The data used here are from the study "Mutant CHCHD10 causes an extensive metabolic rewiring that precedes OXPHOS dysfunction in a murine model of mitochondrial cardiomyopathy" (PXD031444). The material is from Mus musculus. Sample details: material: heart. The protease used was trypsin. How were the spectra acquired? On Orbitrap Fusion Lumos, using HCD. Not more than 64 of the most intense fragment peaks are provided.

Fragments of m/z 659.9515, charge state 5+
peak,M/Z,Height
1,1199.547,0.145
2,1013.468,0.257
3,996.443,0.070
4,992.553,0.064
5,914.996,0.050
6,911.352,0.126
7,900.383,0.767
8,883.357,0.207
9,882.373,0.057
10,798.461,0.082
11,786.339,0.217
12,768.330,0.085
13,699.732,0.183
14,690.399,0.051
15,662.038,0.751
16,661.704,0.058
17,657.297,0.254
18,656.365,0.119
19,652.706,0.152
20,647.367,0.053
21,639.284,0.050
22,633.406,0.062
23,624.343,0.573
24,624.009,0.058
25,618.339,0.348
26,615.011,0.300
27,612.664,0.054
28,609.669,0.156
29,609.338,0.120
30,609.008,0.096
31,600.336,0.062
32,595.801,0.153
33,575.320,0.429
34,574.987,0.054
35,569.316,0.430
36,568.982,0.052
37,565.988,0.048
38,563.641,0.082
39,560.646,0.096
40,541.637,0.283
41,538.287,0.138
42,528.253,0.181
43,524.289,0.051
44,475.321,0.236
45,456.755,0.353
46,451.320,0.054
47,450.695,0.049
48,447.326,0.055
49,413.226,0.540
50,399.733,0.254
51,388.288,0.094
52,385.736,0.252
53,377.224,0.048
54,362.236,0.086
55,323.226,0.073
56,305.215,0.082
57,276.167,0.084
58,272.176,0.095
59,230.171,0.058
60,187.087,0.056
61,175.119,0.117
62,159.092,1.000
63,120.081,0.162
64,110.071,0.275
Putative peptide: [TMTpro]-GIWHNYDK[TMTpro]TFLIWINEEDHTR
Assignment confidence: near certain, 99%
Elemental formula: C140[13C]14H225N35[15N]4O41; Matched intensity: 71%; Bonds covered: 19 of 20; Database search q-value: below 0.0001; Protein match: Creatine kinase S-type, mitochondrial (Ckmt2, Q6P8J7); Residues: 250-270; Neutral mass: 3294.721 Da; Residues whose order the peaks leave open: W3-H4
Assignments: 159.092 imm(W), 900.383 y7, 662.038 b11³⁺, 624.343 b10³⁺, 413.226 y3, 575.320 b9³⁺, 456.755 b5²⁺, 541.637 b8³⁺, 110.071 imm(H), 1013.468 y8, 399.733 b4²⁺, 657.297 y5, 475.321 b2, 786.339 y6, 883.357 y7-NH3, 699.732 b12³⁺, 528.253 y4, 120.081 imm(F), 595.801 b7²⁺, 1199.547 y9, 538.287 b6²⁺, 175.119 y1, 362.236 b1, 768.330 y6-H2O, 276.167 y2, 798.461 b4, 305.215 cleaved tag, 996.443 y8-NH3, 992.553 b11²⁺, 633.406 a3, 882.373 y7-H2O, 447.326 a2, 639.284 y5-H2O, 450.695 y7²⁺